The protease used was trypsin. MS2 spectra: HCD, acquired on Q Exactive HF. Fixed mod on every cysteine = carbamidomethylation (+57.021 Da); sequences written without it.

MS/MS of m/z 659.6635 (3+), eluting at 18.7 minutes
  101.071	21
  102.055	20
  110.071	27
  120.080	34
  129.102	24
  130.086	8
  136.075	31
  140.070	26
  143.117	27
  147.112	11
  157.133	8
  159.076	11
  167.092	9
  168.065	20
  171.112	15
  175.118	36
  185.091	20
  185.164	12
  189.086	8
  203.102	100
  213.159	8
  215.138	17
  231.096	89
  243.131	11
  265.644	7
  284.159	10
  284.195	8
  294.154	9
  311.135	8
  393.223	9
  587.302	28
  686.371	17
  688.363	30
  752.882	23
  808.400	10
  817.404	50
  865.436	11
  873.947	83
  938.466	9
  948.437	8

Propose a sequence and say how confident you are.
TELEEYRQELVGHFAR (99%)

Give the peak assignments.
101.071 imm. Q; 102.055 imm. E; 110.071 imm. H; 120.080 imm. F; 136.075 imm. Y; 175.118 y1; 185.164 int. LV-CO; 203.102 a2; 213.159 int. LV; 215.138 int. EL-CO; 231.096 b2; 243.131 int. EL; 265.644 y4²⁺; 294.154 y5²⁺; 393.223 y3; 587.302 y5; 686.371 y6; 688.363 y11²⁺; 752.882 y12²⁺; 808.400 y13-H2O²⁺; 817.404 y13²⁺; 865.436 y14-NH3²⁺; 873.947 y14²⁺; 938.466 y15²⁺